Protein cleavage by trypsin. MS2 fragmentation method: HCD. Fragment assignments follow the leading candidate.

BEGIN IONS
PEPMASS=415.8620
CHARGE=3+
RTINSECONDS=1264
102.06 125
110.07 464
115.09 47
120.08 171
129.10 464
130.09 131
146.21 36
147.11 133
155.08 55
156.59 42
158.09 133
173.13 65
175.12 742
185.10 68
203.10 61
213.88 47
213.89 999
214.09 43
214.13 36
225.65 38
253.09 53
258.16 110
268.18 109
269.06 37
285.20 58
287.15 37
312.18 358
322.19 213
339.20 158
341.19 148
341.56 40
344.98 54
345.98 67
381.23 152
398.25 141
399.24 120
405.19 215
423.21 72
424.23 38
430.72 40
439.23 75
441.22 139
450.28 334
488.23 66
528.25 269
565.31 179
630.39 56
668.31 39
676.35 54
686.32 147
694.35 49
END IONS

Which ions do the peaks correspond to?
y1	147.11
y3	450.28
y3²⁺	225.65
y4	565.31
y5	694.35
b2	258.16
b3	405.19
b3²⁺	203.10
y1-H2O	129.10
y1-NH3	130.09
y2-H2O	285.20
y5-H2O	676.35
b3-CH4SO	341.19
b4-CH4SO	488.23
imm. E	102.06
imm. F	120.08

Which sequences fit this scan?
RTM[Oxidation]M[Oxidation]EDFRK - near certain, 99%

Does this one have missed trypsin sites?
Total missed: 2 (after R1 and R8).

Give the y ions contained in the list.
y1, y3, y4 and y5.

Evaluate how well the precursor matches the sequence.
The m/z should be 415.8620 in theory, so the error is 0.0 ppm.

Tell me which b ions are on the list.
b2 and b3.